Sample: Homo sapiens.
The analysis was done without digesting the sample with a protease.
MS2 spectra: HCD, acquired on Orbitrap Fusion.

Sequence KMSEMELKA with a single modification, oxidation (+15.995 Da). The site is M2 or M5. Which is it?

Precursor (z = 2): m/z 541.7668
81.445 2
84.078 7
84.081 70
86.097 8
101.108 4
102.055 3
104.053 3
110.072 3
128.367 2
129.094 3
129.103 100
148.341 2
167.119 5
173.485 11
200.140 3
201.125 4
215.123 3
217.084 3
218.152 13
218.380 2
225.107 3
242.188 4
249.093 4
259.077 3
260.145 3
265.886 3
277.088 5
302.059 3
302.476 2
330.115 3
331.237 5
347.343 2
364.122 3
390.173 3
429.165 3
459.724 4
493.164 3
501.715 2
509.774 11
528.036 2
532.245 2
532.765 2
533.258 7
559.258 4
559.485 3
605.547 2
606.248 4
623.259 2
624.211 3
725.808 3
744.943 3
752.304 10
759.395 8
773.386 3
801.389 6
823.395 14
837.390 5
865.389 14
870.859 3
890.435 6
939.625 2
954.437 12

Evidence: b(2) at 260.145 and y(7) at 823.395. Fits M5. Does not fit M2. The modification is assigned to M5: KMSEM(+15.99)ELKA.

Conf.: secure, 99%
Peak annotations:
  84.081 K-NH3 immonium
  86.097 L/I immonium
  101.108 a(1)
  102.055 E immonium
  104.053 M immonium
  200.140 y(2)-H2O
  201.125 y(2)-NH3
  218.152 y(2)
  260.145 b(2)
  331.237 y(3)
  364.122 int(SEM(+15.99))
  390.173 int(M(+15.99)EL)
  493.164 int(SEM(+15.99)E)
  509.774 parent-CH4SO^2+
  532.765 parent-H2O^2+
  533.258 parent-NH3^2+
  559.258 b(5)-CH4SO
  623.259 b(5)
  752.304 b(6)
  759.395 y(7)-CH4SO
  801.389 b(7)-CH4SO
  823.395 y(7)
  837.390 a(7)
  865.389 b(7)
  890.435 y(8)-CH4SO
  954.437 y(8)